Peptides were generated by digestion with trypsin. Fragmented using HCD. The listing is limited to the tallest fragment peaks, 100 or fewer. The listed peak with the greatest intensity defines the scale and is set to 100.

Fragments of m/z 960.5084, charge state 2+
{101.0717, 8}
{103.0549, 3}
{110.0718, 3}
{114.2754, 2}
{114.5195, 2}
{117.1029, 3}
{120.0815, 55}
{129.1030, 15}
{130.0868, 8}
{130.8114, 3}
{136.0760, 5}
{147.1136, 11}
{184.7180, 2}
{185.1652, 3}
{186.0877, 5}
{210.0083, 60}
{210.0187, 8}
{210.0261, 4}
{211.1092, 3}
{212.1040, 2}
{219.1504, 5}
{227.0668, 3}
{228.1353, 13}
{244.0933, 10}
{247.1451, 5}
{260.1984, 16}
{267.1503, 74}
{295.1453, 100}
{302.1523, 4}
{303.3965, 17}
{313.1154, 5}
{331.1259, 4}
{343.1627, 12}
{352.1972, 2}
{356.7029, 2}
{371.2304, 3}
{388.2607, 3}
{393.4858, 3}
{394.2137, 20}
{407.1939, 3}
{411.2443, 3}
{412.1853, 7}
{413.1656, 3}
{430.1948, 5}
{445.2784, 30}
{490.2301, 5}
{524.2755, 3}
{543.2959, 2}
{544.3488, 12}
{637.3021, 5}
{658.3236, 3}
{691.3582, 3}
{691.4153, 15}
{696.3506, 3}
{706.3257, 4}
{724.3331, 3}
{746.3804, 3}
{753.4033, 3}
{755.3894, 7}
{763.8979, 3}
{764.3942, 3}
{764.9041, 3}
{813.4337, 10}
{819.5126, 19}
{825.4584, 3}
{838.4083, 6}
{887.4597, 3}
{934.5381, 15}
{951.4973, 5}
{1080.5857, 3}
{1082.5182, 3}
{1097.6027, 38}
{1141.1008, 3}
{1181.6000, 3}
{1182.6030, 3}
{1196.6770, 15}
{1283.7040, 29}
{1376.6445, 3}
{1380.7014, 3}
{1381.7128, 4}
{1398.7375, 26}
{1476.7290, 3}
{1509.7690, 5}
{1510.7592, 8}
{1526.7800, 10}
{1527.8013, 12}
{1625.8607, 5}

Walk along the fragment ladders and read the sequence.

The neutral mass of the precursor (m/z 960.5084, 2+) is 1919.002 Da.

From a start of water plus a proton (19.018), the y ions read from the C-terminal end:
y1 147.1136: +128.0958 = K
y2 260.1984: +113.0848 = L/I
y3 388.2607: +128.0623 = Q
y4 445.2784: +57.0177 = G
y5 544.3488: +99.0704 = V
y6 691.4153: +147.0665 = F
y7 819.5126: +128.0973 = K
y8 934.5381: +115.0255 = D
y9 1097.6027: +163.0646 = Y
y10 1196.6770: +99.0743 = V
y11 1283.7040: +87.0270 = S
y12 1398.7375: +115.0335 = D
y13 1526.7800: +128.0425 = Q
y14 1625.8607: +99.0807 = V
From the last y ion to the whole peptide (MH+): 294.15 = possibly F + F

Series: b; read from: N-terminus; start: a proton (1.007):
b2 295.1453: +294.1380 = possibly F + F
b3 394.2137: +99.0684 = V
b5 637.3021: +243.0884 = perhaps D + Q, or E + N, or G + W (order unknown)
b6 724.3331: +87.0310 = S
b ion 1376.6445: +652.3114 = a gap (residues unknown)

These steps get as far as [294.1380 Da]VQDSVYDKFVGQLK, leaving the gaps open. Mass does not tell L from I, so L stands for either.

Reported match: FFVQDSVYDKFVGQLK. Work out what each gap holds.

- FF: calculated 294.137, observed 294.1380
Total: 1918.983 Da calculated, 1919.002 Da from the precursor.

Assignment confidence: 99%
Peaks accounted for: 147.11: y1, 260.20: y2, 388.26: y3, 445.28: y4, 544.35: y5, 691.42: y6, 819.51: y7, 934.54: y8, 1097.60: y9, 1196.68: y10, 1283.70: y11, 1398.74: y12, 1526.78: y13, 763.90: y13++, 1625.86: y14, 813.43: y14++, 295.15: b2, 394.21: b3, 637.30: b5, 724.33: b6, 1376.64: b11, 129.10: y1-H2O, 130.09: y1-NH3, 371.23: y3-NH3, 1080.59: y9-NH3, 1381.71: y12-NH3, 691.36: y12-NH3++, 1509.77: y13-NH3, 755.39: y13-NH3++, 706.33: b6-H2O, 267.15: a2, 951.50: precursor-H2O++, 186.09: int(GQ), 219.15: int(FV-CO), 228.14: int(VQ), 244.09: int(QD), 247.15: int(FV), 313.12: int(QDS-H2O), 331.13: int(QDS), 343.16: int(VQD), 407.19: int(YDK), 430.19: int(VQDS), 490.23: int(FVQD), 101.07: immonium Q, 120.08: immonium F, 136.08: immonium Y, 764.39: y13++ isotope